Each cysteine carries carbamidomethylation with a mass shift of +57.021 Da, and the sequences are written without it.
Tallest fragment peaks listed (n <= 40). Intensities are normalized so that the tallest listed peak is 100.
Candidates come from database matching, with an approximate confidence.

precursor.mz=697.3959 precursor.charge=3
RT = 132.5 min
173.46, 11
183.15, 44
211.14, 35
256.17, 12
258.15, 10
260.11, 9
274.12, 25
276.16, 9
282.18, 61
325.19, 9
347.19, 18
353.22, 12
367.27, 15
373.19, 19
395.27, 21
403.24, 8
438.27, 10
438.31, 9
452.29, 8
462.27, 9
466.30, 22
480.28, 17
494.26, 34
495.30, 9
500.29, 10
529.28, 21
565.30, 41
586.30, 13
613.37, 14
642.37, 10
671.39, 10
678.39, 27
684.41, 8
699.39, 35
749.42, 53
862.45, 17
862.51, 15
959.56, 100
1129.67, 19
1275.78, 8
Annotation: 959.56: y9 | 282.18: int(PLA) | 749.42: y7 | 183.15: int(LP-CO) | 565.30: y5 | 211.14: int(LP) | 699.39: b7 | 494.26: y4 | 678.39: y6 | 274.12: b2 | 466.30: int(PLAIA) | 395.27: int(LPLA) | 529.28: b5 | 1129.67: y11 | 373.19: b3 | 347.19: y3 | 862.45: b8 | 480.28: y9^2+ | 862.51: y8 | 613.37: int(PLAIAF) | 256.17: int(VVG) | 642.37: b6 | 258.15: y2-H2O | 671.39: a7 | 276.16: y2 | 260.11: int(CV) | 403.24: int(AIAF)
Candidate sequences:
1. ICVVGLGYVGLPLAIAFAEK | 99%
Modifications: only the fixed ones; Molecular formula: C99H160N22O25S; Calculated monoisotopic mass: 2089.1646 Da; Bond coverage: 15 of 19; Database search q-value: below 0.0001; Source protein: Nucleotide sugar dehydrogenase (wbtE, D5RFH2); Position in protein: 7-26; Protein's organism: Fusobacterium nucleatum; Order not shown by the fragments: I1-C2, V4-G5, G10-L11, E19-K20

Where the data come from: Sample organism: Fusobacterium nucleatum subsp. nucleatum ATCC 23726. Conditions of this sample: strain: ATCC 23726; material: cells; genome: NZ_CP028109.1. The peptides come from proteins digested with trypsin. Note that the data were acquired on Orbitrap Fusion with HCD fragmentation.